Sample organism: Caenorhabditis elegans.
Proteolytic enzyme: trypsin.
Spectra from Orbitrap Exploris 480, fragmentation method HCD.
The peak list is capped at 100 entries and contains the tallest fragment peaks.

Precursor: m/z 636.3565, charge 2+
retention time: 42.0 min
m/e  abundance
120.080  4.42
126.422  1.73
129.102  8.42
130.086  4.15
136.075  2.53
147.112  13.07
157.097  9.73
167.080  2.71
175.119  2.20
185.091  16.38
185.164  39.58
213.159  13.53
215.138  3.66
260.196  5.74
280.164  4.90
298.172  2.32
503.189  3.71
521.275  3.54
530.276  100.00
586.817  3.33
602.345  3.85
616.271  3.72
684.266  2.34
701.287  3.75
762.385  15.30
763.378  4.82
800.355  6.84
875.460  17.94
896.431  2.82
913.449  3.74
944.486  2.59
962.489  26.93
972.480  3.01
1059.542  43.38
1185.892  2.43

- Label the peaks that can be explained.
  129.102 is y1-H2O | 130.086 is y1-NH3 | 147.112 is y1 | 157.097 is internal PS-CO | 167.080 is internal PS-H2O | 185.091 is internal PS | 185.164 is a2 | 213.159 is b2 | 260.196 is y2 | 280.164 is internal LPS-H2O | 298.172 is internal LPS | 503.189 is internal C(+57.02)NEV | 521.275 is y9-H2O²⁺ | 530.276 is y9²⁺ | 586.817 is y10²⁺ | 602.345 is y5 | 701.287 is internal PSIC(+57.02)NE | 762.385 is y6 | 875.460 is y7 | 913.449 is b8 | 944.486 is y8-H2O | 962.489 is y8 | 1059.542 is y9

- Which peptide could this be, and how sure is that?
    VLPSIC(+57.02)NEVLK, high

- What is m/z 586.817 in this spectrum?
  The peak at m/z 586.817 is assigned to y10²⁺, which represents the last 10 residues (LPSICNEVLK), charge 2+.

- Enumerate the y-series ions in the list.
  y1, y2, y5, y6, y7, y8, y9 and y10.

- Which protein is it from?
  Mitochondrial prohibitin complex protein 2 (phb-2, P50093), residues 131 to 141.